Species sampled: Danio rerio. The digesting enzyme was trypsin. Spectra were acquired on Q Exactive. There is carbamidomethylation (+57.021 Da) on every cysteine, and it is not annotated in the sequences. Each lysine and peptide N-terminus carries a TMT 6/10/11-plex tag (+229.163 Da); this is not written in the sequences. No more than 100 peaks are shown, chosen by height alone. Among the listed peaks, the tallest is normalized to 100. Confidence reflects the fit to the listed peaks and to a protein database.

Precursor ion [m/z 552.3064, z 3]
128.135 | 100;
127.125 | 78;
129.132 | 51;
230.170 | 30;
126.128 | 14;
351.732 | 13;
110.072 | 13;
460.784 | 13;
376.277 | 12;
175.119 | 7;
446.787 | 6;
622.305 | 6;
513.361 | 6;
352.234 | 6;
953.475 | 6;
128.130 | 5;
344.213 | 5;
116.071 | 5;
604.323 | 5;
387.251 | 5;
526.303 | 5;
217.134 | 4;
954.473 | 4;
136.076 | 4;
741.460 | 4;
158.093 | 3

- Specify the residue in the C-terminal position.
  Residue: arginine (R).

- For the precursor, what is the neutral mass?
  Take the m/z, subtract 1.00728, multiply what remains by 3, and you get 1653.897 Da.

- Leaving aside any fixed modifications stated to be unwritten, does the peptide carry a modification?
  Nope.

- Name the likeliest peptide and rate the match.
  1) KDAFMPFGAGR [99%]

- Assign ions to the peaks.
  {"126.128": "reporter ion", "127.125": "reporter ion", "128.130": "reporter ion", "128.135": "reporter ion", "129.132": "reporter ion", "158.093": "y1-NH3", "175.119": "y1", "230.170": "tag ion", "351.732": "b2 2+", "352.234": "b2 2+ M+1", "387.251": "b3 2+", "460.784": "b4 2+", "526.303": "b5 2+", "604.323": "y6", "953.475": "y9", "954.473": "y9 M+1"}

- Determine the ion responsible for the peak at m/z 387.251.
  m/z: 387.251 | Ion: b3 2+ | Description: the first 3 residues (KDA), charge 2+

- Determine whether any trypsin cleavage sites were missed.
  The missed-cleavage count is 1, with no cut after K1.

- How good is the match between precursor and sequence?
  Taking 552.3095 as the calculated m/z, the error equals -5.6 ppm.

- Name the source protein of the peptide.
  Cytochrome P450 2K6 (cyp2k6, F1Q8C3), residues 435 to 445 (not unique: other genes encoding it, 1).